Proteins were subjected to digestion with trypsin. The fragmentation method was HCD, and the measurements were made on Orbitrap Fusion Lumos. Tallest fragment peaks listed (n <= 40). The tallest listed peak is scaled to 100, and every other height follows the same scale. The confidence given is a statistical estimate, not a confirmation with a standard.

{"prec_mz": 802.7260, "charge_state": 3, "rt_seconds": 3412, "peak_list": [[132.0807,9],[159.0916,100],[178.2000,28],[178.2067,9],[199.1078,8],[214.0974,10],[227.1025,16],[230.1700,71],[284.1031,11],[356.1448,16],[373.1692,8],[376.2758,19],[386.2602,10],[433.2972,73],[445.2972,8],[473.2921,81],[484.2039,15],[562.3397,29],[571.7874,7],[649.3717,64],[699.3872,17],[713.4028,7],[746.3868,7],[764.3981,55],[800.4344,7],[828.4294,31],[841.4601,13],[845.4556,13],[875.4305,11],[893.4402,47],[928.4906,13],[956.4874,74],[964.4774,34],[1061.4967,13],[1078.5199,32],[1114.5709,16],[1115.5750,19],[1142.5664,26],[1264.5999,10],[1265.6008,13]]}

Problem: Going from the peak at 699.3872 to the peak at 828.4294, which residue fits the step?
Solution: The interval measures 129.0422 and matches glutamate (E), residue mass 129.0426.

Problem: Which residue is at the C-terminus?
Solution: Lysine [K].

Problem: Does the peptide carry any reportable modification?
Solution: Yes. To be listed: a TMT 6/10/11-plex tag on K2 and a TMT 6/10/11-plex tag on K16.

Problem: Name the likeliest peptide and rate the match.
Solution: DK(+229.16)PEEQWWNAEDSEGK(+229.16)
Probability correct: 0.98
Other candidates: none close

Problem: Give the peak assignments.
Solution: 159.0916 (W immonium) | 199.1078 (int. PE-CO) | 227.1025 (int. PE) | 230.1700 (cleaved tag) | 356.1448 (int. PEE) | 376.2758 (y1+) | 433.2972 (y2+) | 445.2972 (a2+) | 473.2921 (b2+) | 484.2039 (int. PEEQ) | 562.3397 (y3+) | 571.7874 (b7++) | 649.3717 (y4+) | 699.3872 (b4+) | 713.4028 (int. K(+229.16)PEE) | 746.3868 (y5-H2O+) | 764.3981 (y5+) | 800.4344 (a5+) | 828.4294 (b5+) | 875.4305 (y6-H2O+) | 893.4402 (y6+) | 928.4906 (a6+) | 956.4874 (b6+) | 964.4774 (y7+) | 1061.4967 (y8-NH3+) | 1078.5199 (y8+) | 1114.5709 (a7+) | 1115.5750 (a7+ M+1) | 1142.5664 (b7+) | 1264.5999 (y9+) | 1265.6008 (y9+ M+1)

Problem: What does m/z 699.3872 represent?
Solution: m/z 699.3872 = b4+; the first 4 residues (DKPE), charge 1+.

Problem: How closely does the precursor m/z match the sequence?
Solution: The calculated m/z equals 802.7253; accordingly, the error equals +0.9 ppm.

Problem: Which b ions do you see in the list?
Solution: b2, b4, b5, b6 and b7.

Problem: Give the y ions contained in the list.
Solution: y1, y2, y3, y4, y5, y6, y7, y8 and y9.